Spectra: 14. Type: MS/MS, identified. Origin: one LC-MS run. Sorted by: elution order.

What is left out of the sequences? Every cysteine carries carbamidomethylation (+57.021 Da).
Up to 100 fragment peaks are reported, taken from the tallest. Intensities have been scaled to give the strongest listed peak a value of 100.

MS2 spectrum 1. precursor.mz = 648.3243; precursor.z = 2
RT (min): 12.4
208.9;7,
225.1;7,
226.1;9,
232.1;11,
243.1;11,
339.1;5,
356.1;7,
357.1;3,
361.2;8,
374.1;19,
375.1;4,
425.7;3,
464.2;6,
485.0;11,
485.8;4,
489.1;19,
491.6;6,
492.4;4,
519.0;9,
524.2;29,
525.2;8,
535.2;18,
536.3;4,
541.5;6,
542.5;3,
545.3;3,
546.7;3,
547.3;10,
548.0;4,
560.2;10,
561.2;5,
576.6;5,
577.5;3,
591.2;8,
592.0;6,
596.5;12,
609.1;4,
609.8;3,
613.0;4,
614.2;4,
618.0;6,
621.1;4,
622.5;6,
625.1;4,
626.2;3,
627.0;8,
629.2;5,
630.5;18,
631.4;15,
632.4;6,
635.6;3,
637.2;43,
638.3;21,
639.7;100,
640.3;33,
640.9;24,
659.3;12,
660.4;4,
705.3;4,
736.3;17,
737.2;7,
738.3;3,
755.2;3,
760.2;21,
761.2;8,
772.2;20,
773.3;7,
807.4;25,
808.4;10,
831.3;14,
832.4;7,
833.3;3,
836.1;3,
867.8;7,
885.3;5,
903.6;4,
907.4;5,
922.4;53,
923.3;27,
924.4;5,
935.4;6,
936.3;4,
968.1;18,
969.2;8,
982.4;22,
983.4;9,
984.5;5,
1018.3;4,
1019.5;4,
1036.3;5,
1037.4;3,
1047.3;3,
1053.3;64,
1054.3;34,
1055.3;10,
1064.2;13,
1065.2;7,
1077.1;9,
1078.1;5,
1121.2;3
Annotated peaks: 225.1 [b2-H2O], 226.1 [b2-NH3], 232.1 [y2], 243.1 [b2], 356.1 [b3-H2O], 361.2 [y3], 374.1 [b3], 375.1 [b3 isotope], 489.1 [b4], 524.2 [y4], 525.2 [y4 isotope], 560.2 [b5], 637.2 [y5], 638.3 [y5 isotope], 639.7 [prec-H2O++], 640.3 [prec-NH3++], 659.3 [b6], 660.4 [b6 isotope], 736.3 [y6], 737.2 [y6 isotope], 755.2 [b7-NH3], 772.2 [b7], 773.3 [b7 isotope], 807.4 [y7], 808.4 [y7 isotope], 907.4 [a8], 922.4 [y8], 923.3 [y8 isotope], 935.4 [b8], 936.3 [b8 isotope], 1047.3 [b9-NH3], 1053.3 [y9], 1054.3 [y9 isotope]
Top hit: NKMDAVLYEGR [99%]
Bond coverage: 8 of 10
Neutral mass: 1294.634 Da

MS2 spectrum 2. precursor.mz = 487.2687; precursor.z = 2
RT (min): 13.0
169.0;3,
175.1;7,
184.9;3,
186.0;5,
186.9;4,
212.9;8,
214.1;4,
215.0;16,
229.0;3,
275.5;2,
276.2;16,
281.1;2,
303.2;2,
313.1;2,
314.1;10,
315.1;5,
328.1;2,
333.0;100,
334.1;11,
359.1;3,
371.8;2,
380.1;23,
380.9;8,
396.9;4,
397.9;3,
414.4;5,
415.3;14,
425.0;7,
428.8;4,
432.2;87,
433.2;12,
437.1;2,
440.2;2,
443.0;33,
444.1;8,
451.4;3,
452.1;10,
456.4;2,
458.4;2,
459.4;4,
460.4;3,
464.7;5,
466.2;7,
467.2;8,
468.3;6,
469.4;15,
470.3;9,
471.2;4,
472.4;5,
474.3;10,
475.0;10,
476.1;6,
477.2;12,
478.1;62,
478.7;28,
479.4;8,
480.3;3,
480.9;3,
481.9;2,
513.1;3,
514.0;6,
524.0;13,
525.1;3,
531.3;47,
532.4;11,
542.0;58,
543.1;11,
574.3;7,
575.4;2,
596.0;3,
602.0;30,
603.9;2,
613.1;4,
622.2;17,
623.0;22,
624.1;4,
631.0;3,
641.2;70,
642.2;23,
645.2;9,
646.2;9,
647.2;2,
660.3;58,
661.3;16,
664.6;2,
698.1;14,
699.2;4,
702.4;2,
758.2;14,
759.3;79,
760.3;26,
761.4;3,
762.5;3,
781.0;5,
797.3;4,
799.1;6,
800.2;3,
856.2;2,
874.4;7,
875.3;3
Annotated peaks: 175.1 [y1], 215.0 [b2], 276.2 [y2], 314.1 [b3], 333.0 [y3], 380.1 [y7++], 425.0 [b4-H2O], 432.2 [y4], 433.2 [y4 isotope], 443.0 [b4], 444.1 [b4 isotope], 478.1 [prec-H2O++], 524.0 [b5-H2O], 525.1 [b5-H2O isotope], 531.3 [y5], 532.4 [y5 isotope], 542.0 [b5], 543.1 [b5 isotope], 641.2 [b6], 642.2 [b6 isotope], 660.3 [y6], 661.3 [y6 isotope], 698.1 [b7], 699.2 [b7 isotope], 759.3 [y7], 760.3 [y7 isotope], 874.4 [y8], 875.3 [y8 isotope]
Top hit: VDVEVVGTR [99%]
Bond coverage: 8 of 8
Neutral mass: 972.523 Da

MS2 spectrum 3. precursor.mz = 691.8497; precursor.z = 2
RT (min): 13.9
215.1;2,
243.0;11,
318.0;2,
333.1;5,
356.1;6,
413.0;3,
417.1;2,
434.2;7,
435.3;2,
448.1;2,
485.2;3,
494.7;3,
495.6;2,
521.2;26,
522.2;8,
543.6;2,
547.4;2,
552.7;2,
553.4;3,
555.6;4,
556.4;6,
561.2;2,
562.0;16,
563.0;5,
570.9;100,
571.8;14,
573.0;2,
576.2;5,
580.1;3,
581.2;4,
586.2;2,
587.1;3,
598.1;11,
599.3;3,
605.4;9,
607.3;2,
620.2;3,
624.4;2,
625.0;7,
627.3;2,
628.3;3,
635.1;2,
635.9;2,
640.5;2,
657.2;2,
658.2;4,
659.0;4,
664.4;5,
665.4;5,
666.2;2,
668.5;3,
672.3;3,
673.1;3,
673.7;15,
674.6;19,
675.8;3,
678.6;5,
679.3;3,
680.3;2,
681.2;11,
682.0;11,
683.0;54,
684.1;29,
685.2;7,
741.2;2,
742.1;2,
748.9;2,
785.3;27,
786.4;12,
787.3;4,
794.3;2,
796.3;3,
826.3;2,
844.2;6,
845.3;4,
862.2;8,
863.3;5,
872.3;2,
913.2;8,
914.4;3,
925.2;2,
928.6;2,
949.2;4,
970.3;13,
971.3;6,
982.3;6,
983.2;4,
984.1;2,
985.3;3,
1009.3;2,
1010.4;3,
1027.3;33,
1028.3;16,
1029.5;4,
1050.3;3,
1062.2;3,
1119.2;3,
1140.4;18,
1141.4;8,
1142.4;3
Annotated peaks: 215.1 [a2], 243.0 [b2], 333.1 [y3], 356.1 [b3], 413.0 [b4], 417.1 [y4-NH3], 434.2 [y4], 435.3 [y4 isotope], 521.2 [y5], 522.2 [y5 isotope], 570.9 [y11++], 580.1 [b6-H2O], 581.2 [b6-NH3], 598.1 [b6], 599.3 [b6 isotope], 681.2 [b7-H2O], 683.0 [prec-H2O++], 785.3 [y7], 786.4 [y7 isotope], 844.2 [b8-H2O], 862.2 [b8], 863.3 [b8 isotope], 913.2 [y8], 914.4 [y8 isotope], 949.2 [b9], 970.3 [y9], 971.3 [y9 isotope], 1009.3 [y10-H2O], 1027.3 [y10], 1028.3 [y10 isotope], 1050.3 [b10], 1140.4 [y11], 1141.4 [y11 isotope]
Top hit: LELGGQTYSTSAR [99%]
Bond coverage: 8 of 12
Neutral mass: 1381.685 Da

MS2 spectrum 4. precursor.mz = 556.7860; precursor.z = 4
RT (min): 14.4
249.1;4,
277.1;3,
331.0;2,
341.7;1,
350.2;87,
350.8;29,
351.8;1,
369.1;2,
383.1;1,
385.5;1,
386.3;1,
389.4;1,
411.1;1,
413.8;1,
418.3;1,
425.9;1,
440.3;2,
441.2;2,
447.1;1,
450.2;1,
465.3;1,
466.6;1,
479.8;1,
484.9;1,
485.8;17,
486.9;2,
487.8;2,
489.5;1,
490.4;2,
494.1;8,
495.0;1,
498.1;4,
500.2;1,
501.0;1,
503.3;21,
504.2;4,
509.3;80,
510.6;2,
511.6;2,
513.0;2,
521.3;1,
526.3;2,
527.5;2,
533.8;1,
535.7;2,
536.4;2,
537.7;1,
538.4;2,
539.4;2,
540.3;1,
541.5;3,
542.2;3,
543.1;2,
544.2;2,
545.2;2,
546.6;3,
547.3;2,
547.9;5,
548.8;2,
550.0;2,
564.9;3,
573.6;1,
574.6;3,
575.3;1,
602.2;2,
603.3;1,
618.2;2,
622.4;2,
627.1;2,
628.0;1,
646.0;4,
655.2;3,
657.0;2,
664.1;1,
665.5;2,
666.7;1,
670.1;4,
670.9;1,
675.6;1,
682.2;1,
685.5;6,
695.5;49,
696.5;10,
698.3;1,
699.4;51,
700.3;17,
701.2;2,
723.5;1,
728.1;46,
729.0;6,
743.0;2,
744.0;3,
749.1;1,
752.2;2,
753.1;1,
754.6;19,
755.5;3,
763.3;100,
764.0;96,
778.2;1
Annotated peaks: 350.2 [y6++], 485.8 [b14+++], 503.3 [y4], 504.2 [y4 isotope], 509.3 [b15+++], 564.9 [b10++], 699.4 [y6], 700.3 [y6 isotope], 728.1 [b14++], 754.6 [b15-H2O++], 763.3 [b15++]
Top hit: RTDGRPQLFGPGDGAPVNVDR [95%]
Bond coverage: 4 of 20
Neutral mass: 2223.115 Da

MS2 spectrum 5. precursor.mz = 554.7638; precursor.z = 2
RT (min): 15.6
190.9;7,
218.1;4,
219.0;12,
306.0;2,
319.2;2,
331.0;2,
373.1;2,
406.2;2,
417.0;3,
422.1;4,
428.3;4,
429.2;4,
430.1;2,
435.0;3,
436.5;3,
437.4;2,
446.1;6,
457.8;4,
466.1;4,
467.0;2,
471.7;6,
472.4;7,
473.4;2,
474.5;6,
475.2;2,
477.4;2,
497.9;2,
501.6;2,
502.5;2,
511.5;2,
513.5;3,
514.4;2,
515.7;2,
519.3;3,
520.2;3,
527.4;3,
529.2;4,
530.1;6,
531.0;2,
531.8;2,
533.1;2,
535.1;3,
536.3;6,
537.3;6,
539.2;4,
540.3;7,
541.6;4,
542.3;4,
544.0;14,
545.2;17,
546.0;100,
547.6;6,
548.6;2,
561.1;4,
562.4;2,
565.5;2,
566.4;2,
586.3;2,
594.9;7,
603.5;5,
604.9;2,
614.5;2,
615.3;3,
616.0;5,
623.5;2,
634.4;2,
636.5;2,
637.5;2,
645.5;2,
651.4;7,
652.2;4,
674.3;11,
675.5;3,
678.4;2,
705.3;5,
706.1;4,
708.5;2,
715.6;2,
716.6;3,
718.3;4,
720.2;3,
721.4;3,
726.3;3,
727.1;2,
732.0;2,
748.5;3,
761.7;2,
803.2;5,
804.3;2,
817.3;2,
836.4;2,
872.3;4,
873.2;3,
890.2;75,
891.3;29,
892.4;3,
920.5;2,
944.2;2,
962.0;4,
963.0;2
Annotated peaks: 190.9 [a2], 218.1 [y2], 219.0 [b2], 331.0 [y3], 417.0 [b4-H2O], 435.0 [b4], 446.1 [y4], 530.1 [b5-H2O], 531.0 [b5-H2O isotope], 544.0 [y5-NH3], 546.0 [prec-H2O++], 561.1 [y5], 674.3 [y6], 675.5 [y6 isotope], 803.2 [y7], 804.3 [y7 isotope], 872.3 [y8-H2O], 890.2 [y8], 944.2 [b9-H2O]
Top hit: SMSELDDIAK [99%]
Bond coverage: 7 of 9
Neutral mass: 1107.513 Da

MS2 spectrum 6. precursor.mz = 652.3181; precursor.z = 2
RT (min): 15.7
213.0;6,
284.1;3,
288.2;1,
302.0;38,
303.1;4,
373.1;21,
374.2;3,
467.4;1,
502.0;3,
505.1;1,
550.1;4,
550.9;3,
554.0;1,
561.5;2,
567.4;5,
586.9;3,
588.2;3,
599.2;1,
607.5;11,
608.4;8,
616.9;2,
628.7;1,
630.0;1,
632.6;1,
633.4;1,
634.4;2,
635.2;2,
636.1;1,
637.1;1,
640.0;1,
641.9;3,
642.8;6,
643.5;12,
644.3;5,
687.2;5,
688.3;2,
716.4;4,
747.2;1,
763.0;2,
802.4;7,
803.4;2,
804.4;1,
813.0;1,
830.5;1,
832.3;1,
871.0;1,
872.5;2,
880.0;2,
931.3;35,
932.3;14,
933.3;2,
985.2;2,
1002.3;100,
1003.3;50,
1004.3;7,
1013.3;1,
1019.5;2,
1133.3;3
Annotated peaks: 302.0 [y3], 373.1 [y4], 374.2 [y4 isotope], 502.0 [y5], 550.1 [b10++], 588.2 [b5], 607.5 [b11++ or y11-H2O++], 616.9 [y11++], 643.5 [prec-H2O++], 687.2 [b6], 688.3 [b6 isotope], 802.4 [b7], 803.4 [b7 isotope], 931.3 [b8], 932.3 [b8 isotope], 1002.3 [b9], 1003.3 [b9 isotope], 1133.3 [y10]
Top hit: AVNFRVDEAPDA [99%]
Bond coverage: 8 of 11
Neutral mass: 1302.622 Da

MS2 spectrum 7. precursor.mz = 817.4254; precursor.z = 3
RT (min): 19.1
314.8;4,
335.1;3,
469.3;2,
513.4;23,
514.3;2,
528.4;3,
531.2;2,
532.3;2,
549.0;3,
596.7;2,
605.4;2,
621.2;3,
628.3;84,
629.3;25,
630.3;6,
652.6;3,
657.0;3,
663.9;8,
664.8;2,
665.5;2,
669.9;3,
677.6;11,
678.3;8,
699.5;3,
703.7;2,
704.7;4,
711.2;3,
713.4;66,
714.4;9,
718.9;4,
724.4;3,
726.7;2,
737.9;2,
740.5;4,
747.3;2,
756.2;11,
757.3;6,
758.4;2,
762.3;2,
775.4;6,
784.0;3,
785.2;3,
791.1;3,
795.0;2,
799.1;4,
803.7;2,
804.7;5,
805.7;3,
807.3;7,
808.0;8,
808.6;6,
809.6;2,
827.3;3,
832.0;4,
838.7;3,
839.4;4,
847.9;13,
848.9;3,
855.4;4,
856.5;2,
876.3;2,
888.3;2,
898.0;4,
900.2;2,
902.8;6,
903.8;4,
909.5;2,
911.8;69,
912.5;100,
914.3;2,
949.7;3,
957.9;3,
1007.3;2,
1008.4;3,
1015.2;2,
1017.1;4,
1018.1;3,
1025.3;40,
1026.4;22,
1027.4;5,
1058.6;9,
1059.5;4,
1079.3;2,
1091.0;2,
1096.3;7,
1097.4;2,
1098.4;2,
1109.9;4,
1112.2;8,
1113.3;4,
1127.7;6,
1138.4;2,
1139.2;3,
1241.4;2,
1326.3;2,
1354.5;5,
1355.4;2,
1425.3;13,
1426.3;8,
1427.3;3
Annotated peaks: 513.4 [y9++], 531.2 [y4], 621.2 [b11++], 628.3 [y5], 629.3 [y5 isotope], 677.6 [b12++], 713.4 [b13++], 756.2 [y6], 757.3 [y6 isotope], 785.2 [b7], 827.3 [y7], 847.9 [b16++], 912.5 [b17++], 1007.3 [y9-H2O], 1025.3 [y9], 1026.4 [y9 isotope], 1058.6 [b20++], 1096.3 [y10], 1097.4 [y10 isotope], 1112.2 [b10], 1113.3 [b10 isotope], 1138.4 [b21++], 1354.5 [b12], 1355.4 [b12 isotope], 1425.3 [b13], 1426.3 [b13 isotope]
Top hit: LAEEKDVDLVEIAPTAQPPVCR [99%]
Bond coverage: 11 of 21
Neutral mass: 2449.254 Da

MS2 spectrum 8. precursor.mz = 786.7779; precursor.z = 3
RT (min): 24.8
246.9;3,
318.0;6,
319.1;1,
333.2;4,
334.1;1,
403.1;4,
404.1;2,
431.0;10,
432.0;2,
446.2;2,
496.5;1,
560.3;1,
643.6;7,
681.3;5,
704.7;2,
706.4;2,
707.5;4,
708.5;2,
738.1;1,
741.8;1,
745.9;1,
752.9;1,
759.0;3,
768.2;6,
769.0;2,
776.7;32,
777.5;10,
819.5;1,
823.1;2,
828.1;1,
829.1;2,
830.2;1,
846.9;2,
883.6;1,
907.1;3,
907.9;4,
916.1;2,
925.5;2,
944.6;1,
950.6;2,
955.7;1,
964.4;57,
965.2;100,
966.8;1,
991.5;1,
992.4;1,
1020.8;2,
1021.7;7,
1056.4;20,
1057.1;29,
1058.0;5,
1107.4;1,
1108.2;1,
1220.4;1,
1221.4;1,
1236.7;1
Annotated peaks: 246.9 [b2], 318.0 [b3], 403.1 [a4], 431.0 [b4], 432.0 [b4 isotope], 704.7 [y21+++], 759.0 [y14++], 907.1 [y18-H2O++], 964.4 [y19++], 1020.8 [y20++], 1057.1 [y21++]
Top hit: FVALPGEAGELGILPGHTPLITR [90%]
Bond coverage: 4 of 22
Neutral mass: 2357.312 Da

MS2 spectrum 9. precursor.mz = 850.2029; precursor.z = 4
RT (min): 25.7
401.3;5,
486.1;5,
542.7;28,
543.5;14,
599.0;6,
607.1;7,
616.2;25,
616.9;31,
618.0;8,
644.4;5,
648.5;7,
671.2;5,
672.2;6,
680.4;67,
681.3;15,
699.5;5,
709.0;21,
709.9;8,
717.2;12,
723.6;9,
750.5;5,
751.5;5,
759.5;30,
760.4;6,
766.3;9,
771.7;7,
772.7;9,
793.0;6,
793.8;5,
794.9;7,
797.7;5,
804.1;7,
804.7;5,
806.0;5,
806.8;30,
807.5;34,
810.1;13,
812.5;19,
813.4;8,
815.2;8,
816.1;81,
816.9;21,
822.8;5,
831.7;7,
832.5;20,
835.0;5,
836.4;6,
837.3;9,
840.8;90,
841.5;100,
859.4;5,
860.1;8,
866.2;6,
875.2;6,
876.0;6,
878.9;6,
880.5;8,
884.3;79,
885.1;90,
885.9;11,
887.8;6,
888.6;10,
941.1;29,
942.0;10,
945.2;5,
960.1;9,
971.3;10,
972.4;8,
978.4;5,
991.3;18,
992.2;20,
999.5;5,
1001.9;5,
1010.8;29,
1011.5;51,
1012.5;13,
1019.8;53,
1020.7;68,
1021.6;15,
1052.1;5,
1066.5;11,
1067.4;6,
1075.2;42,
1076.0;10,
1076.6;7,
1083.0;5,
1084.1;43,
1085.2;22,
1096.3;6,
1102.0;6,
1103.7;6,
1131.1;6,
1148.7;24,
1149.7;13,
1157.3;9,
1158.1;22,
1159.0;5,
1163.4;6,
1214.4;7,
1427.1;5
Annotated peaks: 401.3 [y3], 542.7 [b10++], 680.4 [b12++ or y19+++], 709.0 [b13++], 759.5 [b14++], 810.1 [y22+++], 812.5 [y14++], 816.1 [b15++], 840.8 [y15++], 884.3 [y16++], 941.1 [y17++], 945.2 [b18++], 1019.8 [y19++], 1052.1 [b20++], 1066.5 [b10-H2O], 1067.4 [b10-H2O isotope], 1075.2 [b30+++ or y20-H2O++], 1084.1 [y20++], 1148.7 [y21-H2O++]
Top hit: AVRFPTVAELFQGTISGNTIVNNDPNLKPER [99%]
Bond coverage: 12 of 30
Neutral mass: 3396.782 Da

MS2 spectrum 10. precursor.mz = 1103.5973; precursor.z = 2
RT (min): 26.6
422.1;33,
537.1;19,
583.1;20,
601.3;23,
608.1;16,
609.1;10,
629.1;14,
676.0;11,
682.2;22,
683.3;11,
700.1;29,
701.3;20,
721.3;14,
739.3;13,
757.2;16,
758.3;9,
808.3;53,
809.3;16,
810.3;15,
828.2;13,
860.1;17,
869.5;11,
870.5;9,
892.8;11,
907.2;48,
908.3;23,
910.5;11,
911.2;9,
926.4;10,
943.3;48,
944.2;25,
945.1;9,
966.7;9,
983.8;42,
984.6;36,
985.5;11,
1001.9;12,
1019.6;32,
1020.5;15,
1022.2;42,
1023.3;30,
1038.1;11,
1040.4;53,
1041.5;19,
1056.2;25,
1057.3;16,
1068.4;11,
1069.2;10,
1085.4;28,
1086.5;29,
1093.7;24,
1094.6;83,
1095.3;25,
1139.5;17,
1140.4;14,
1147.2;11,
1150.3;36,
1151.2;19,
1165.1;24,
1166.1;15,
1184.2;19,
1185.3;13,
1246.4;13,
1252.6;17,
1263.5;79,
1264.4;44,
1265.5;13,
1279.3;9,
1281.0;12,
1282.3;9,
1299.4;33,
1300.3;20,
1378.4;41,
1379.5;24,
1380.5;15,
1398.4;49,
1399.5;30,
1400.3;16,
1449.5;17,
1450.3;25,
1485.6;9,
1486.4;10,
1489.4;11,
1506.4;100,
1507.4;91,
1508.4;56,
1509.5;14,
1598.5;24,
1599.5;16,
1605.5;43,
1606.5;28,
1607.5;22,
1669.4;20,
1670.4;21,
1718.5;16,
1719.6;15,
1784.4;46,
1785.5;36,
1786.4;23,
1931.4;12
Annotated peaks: 422.1 [y4], 537.1 [y5], 583.1 [b6-H2O], 601.3 [b6], 608.1 [y6], 700.1 [b7], 721.3 [y7], 757.2 [b8], 758.3 [b8 isotope], 808.3 [y8], 809.3 [y8 isotope], 828.2 [b9], 907.2 [y9], 908.3 [y9 isotope], 943.3 [b10], 944.2 [b10 isotope], 983.8 [y19++], 1019.6 [y20++], 1022.2 [y10], 1023.3 [y10 isotope], 1038.1 [b11-H2O], 1056.2 [b11], 1057.3 [b11 isotope], 1094.6 [prec-H2O++], 1150.3 [y11], 1151.2 [y11 isotope], 1184.2 [b12], 1185.3 [b12 isotope], 1246.4 [y12-NH3], 1263.5 [y12], 1264.4 [y12 isotope], 1282.3 [b13-NH3], 1299.4 [b13], 1300.3 [b13 isotope], 1378.4 [y13], 1379.5 [y13 isotope], 1398.4 [b14], 1399.5 [b14 isotope], 1449.5 [y14], 1485.6 [b15], 1489.4 [y15-NH3], 1506.4 [y15], 1507.4 [y15 isotope], 1598.5 [b16], 1599.5 [b16 isotope], 1605.5 [y16], 1606.5 [y16 isotope], 1669.4 [b17], 1670.4 [b17 isotope], 1718.5 [y17], 1719.6 [y17 isotope], 1784.4 [b18], 1785.5 [b18 isotope]
Top hit: APAFTLVGADLKDVSLADFAGK [99%]
Bond coverage: 16 of 21
Neutral mass: 2205.180 Da

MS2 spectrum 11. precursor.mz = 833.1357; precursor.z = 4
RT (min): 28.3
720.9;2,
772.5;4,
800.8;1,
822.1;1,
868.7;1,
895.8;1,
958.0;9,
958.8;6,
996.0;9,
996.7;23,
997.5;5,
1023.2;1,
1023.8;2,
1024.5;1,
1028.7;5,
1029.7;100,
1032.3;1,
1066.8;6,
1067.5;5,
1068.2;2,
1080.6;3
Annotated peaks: 958.0 [y25+++], 1080.6 [y19++]
Top hit: MLVDGECDHLPEQAFYMVGSIDEAFEKAK [90%]
Bond coverage: 2 of 28
Neutral mass: 3328.514 Da

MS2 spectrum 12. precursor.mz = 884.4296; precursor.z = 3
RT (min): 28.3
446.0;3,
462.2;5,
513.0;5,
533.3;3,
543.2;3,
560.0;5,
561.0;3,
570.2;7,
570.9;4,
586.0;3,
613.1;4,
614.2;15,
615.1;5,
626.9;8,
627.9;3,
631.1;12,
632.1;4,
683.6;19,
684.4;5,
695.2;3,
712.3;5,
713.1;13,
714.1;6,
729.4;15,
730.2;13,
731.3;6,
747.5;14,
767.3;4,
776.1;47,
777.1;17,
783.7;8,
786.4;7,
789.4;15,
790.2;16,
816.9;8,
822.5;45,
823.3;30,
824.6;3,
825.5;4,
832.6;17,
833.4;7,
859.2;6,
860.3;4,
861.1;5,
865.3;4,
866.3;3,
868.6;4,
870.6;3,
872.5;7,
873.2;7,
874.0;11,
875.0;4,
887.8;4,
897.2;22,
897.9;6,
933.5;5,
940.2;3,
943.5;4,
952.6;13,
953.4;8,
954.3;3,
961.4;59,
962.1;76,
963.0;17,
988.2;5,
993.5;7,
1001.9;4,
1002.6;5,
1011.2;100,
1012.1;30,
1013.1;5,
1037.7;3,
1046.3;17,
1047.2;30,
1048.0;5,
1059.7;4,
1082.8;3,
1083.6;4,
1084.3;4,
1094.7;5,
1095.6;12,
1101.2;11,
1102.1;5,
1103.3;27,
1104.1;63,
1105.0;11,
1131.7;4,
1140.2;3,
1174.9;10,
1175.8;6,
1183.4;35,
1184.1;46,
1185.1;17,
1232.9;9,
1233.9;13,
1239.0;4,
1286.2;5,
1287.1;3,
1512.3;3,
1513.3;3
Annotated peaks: 462.2 [y4], 533.3 [y5], 543.2 [b5-NH3], 614.2 [b6-NH3 or y6-H2O], 626.9 [y12++], 631.1 [b6], 632.1 [b6 isotope], 683.6 [y13++], 729.4 [y7], 747.5 [y14++], 776.1 [y15++], 786.4 [y8], 789.4 [y22+++], 822.5 [y23+++], 832.6 [y16++], 859.2 [b8], 860.3 [b8 isotope], 874.0 [b16-H2O++], 897.2 [y17++], 933.5 [b17++], 952.6 [y18-H2O++], 961.4 [y18++], 962.1 [b18++], 1011.2 [y19++], 1046.3 [y20++], 1095.6 [b21++], 1103.3 [y21++], 1174.9 [b23++ or y22-H2O++], 1183.4 [y22++], 1232.9 [y23++]
Top hit: ADVCNAVEELGQLLDHTGPVAASER [99%]
Bond coverage: 16 of 24
Neutral mass: 2650.267 Da

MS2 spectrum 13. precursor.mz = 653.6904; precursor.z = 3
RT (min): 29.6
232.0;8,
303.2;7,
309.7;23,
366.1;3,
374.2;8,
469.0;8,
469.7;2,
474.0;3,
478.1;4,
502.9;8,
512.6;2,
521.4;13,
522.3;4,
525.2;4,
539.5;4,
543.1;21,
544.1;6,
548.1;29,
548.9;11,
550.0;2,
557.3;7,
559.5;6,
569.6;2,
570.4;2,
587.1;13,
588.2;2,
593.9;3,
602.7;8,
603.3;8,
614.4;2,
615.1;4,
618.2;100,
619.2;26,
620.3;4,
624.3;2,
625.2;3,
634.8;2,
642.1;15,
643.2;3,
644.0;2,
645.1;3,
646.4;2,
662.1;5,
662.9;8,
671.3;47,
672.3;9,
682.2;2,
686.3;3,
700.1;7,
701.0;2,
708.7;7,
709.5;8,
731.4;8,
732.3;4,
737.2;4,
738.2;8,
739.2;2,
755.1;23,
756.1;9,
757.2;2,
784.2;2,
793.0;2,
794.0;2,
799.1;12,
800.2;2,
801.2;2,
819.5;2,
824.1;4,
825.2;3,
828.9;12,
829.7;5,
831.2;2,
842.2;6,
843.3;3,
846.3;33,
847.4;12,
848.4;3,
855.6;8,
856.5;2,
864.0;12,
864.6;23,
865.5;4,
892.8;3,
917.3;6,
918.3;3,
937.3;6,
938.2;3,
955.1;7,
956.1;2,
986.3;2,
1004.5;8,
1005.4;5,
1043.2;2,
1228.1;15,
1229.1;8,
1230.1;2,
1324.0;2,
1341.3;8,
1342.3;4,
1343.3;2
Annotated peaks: 232.0 [y2], 303.2 [y3], 309.7 [y6++], 374.2 [y4], 521.4 [y5 or b10++], 525.2 [b5-H2O], 543.1 [b5], 544.1 [b5 isotope], 548.1 [b11-H2O++], 602.7 [y12++], 618.2 [y6], 619.2 [y6 isotope], 625.2 [b6-NH3], 642.1 [b6], 643.2 [b6 isotope], 671.3 [b13++], 731.4 [y7], 732.3 [y7 isotope], 738.2 [b7-NH3], 739.2 [b7-NH3 isotope], 755.1 [b7], 756.1 [b7 isotope], 828.9 [b16++], 846.3 [y8], 847.4 [y8 isotope], 855.6 [b17-H2O++], 864.6 [b17++], 917.3 [y9], 918.3 [y9 isotope], 1004.5 [y10], 1005.4 [y10 isotope]
Top hit: LDNTVVLSISADLPFAAGR [99%]
Bond coverage: 11 of 18
Neutral mass: 1958.049 Da

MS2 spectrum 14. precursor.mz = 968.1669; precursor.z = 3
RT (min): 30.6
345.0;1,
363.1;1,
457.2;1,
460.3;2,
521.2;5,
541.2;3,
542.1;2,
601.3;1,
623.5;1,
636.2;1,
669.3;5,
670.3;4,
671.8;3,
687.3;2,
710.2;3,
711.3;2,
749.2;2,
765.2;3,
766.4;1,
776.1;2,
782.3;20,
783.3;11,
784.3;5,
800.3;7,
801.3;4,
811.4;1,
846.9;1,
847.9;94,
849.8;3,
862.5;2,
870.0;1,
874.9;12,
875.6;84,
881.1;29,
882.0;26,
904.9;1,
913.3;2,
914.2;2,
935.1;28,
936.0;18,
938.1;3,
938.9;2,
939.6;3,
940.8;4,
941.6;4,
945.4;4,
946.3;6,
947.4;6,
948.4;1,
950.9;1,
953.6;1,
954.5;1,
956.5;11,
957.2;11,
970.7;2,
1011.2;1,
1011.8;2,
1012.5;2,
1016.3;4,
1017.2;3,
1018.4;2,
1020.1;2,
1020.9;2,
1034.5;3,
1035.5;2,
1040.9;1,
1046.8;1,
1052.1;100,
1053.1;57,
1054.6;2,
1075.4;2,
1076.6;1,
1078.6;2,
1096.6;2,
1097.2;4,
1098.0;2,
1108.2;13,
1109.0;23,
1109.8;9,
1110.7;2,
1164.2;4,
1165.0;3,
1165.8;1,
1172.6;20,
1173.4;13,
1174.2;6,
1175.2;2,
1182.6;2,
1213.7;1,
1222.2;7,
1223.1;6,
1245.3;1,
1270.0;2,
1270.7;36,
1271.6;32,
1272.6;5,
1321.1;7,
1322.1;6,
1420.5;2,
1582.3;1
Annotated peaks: 521.2 [y4], 541.2 [b5-H2O], 669.3 [b6-H2O], 782.3 [y20+++ or b7-H2O], 800.3 [b7], 801.3 [b7 isotope], 847.9 [y22+++], 862.5 [y7], 881.1 [y23+++], 935.1 [y16++], 1034.5 [b9], 1035.5 [b9 isotope], 1052.1 [y18++], 1109.0 [y19++], 1172.6 [y20++], 1222.2 [y21++], 1270.7 [y22++], 1321.1 [y23++]
Top hit: FNTPVQIYAPFTYDAVNVIIDAM[Oxidation]KR [99%]
Bond coverage: 9 of 24
Neutral mass: 2901.479 Da

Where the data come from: Microbial isolates from water of two industrial radionuclide storage pools were cultured and identified by tandem mass spectrometry proteotyping (phylopeptidomics). Each isolate proteome was analysed to determine its taxonomy, with no experimental comparison between conditions. The sample was digested using trypsin. Spectra were acquired on LTQ Orbitrap. Fragment tolerance: 0.5 m/z.